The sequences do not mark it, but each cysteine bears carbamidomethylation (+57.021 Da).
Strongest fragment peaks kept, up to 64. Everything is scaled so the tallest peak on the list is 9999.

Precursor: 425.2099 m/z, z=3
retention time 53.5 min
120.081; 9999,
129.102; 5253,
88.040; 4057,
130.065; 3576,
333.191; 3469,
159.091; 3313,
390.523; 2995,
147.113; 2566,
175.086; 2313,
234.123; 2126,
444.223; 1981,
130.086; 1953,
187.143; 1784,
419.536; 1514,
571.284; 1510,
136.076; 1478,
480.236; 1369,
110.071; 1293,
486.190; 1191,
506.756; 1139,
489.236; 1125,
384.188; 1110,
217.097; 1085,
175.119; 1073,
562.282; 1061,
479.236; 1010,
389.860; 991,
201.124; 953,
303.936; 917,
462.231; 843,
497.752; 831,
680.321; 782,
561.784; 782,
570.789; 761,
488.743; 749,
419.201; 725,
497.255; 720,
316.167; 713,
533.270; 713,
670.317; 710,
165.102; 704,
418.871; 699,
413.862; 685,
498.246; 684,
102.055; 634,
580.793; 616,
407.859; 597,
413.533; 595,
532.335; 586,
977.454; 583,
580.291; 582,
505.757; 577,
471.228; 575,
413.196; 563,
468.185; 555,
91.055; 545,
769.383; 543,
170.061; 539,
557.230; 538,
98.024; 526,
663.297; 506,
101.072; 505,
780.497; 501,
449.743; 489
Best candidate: NFDKVLAEWK with an aluminium ion in place of three protons (+23.958 Da); the site is not settled
Probability: 90%
Neutral mass: 1272.608 Da
Peaks accounted for:
88.040	imm D
120.081	imm F
129.102	y(1)-H2O
130.086	y(1)-NH3
147.113	y(1)
159.091	imm W
234.123	a(2)
316.167	y(2)-NH3
333.191	y(2)
419.201	precursor-H2O(3+)
419.536	precursor-NH3(3+)
468.185	y(3)-H2O
471.228	b(8)(2+)
486.190	y(3)
497.752	y(8)-H2O(2+)
498.246	y(8)-NH3(2+)
506.756	y(8)(2+)
557.230	y(4)
571.284	y(9)-H2O(2+)
580.291	y(9)(2+)
580.793	y(9)(2+) iso1
670.317	y(5)
769.383	y(6)

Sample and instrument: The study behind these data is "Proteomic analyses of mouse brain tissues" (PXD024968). The sample was prepared from Mus musculus. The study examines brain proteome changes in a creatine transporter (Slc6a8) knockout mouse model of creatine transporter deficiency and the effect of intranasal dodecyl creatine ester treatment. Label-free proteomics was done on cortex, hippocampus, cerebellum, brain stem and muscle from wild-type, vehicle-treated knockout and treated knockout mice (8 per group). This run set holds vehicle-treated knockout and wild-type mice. Proteolytic enzyme: trypsin. Mass spectrometer: Q Exactive HF. Fragmentation method: HCD.